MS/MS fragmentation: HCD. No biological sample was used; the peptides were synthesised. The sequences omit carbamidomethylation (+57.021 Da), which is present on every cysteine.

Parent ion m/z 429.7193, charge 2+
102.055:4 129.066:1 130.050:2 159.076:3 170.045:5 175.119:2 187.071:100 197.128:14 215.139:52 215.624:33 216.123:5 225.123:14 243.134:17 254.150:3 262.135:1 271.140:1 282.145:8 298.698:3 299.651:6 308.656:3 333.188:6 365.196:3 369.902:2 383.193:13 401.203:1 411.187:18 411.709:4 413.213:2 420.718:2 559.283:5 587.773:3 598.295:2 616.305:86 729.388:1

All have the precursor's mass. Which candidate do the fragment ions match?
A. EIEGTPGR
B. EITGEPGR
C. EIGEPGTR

Choice C (EIGEPGTR). Totals of matched b and y ions: 7 for A, 7 for B and 9 for C.

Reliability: confident
Annotated peaks:
- a1, 102.055
- internal-GT, 159.076
- y1, 175.119
- internal-GE, 187.071
- a2, 215.139
- y4^2, 215.624
- b2-H2O, 225.123
- b2, 243.134
- y5-H2O^2, 271.140
- b3-H2O, 282.145
- y6-H2O^2, 299.651
- y6^2, 308.656
- y3, 333.188
- y7^2, 365.196
- b4-H2O, 411.187
- y4-NH3, 413.213
- p-H2O^2, 420.718
- y5, 559.283
- y6-H2O, 598.295
- y6, 616.305
- y7, 729.388